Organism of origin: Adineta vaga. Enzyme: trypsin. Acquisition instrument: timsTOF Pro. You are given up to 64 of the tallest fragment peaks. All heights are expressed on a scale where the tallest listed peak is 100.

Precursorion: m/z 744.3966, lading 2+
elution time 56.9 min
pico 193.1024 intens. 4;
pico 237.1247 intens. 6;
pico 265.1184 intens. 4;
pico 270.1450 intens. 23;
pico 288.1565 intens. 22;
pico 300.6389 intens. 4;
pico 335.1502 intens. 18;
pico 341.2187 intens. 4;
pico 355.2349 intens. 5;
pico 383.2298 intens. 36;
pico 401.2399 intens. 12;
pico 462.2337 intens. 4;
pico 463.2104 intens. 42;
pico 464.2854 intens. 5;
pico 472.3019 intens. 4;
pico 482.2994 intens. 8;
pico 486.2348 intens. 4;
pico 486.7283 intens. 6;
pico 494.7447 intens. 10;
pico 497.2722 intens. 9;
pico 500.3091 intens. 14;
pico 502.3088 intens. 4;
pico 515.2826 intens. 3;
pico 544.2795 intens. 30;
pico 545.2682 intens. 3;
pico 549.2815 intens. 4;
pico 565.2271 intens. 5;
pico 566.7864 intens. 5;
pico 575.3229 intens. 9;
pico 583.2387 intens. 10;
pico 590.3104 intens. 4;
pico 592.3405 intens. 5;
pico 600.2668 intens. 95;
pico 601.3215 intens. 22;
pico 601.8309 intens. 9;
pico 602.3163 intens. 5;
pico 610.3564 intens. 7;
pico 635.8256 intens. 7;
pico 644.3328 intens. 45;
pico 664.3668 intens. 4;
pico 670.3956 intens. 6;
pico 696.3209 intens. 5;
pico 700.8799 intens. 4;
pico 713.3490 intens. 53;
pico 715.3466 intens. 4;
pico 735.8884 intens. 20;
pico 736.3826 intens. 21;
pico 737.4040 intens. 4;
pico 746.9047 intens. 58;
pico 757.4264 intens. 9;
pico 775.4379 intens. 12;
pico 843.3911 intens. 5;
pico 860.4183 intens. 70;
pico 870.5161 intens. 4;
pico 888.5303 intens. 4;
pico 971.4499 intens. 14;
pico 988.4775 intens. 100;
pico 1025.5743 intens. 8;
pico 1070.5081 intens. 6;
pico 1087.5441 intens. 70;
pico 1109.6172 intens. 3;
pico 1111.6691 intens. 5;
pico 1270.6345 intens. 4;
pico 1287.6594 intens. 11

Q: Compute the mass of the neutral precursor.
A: Using (m/z − 1.00728) × 2, the mass is 1486.779 Da.

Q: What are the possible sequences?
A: SLSIVQFIHQC(+57.02)R, 99%

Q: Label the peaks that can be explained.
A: {"335.15": "y2 +C(+57.02)R", "463.21": "y3 +Q", "600.27": "y4 +H", "713.35": "y5 +I", "860.42": "y6 +F", "988.48": "y7 +Q", "494.74": "y7 2+", "1087.54": "y8 +V", "544.28": "y8 2+", "1287.66": "y10 +SI", "644.33": "y10 2+", "700.88": "y11 2+ +L", "288.16": "b3 +SLS", "401.24": "b4 +I", "500.31": "b5 +V", "775.44": "b7 +QF", "888.53": "b8 +I", "1025.57": "b9 +H", "583.24": "y4-NH3", "696.32": "y5-NH3", "843.39": "y6-NH3", "971.45": "y7-NH3", "486.23": "y7-NH3 2+", "1070.51": "y8-NH3", "1270.63": "y10-NH3", "635.83": "y10-NH3 2+", "270.15": "b3-H2O", "383.23": "b4-H2O", "482.30": "b5-H2O", "610.36": "b6-H2O", "757.43": "b7-H2O", "870.52": "b8-H2O", "735.89": "precursor-NH3 2+", "341.22": "internal IVQ"}

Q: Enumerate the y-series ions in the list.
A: y2, y3, y4, y5, y6, y7, y8, y10 and y11.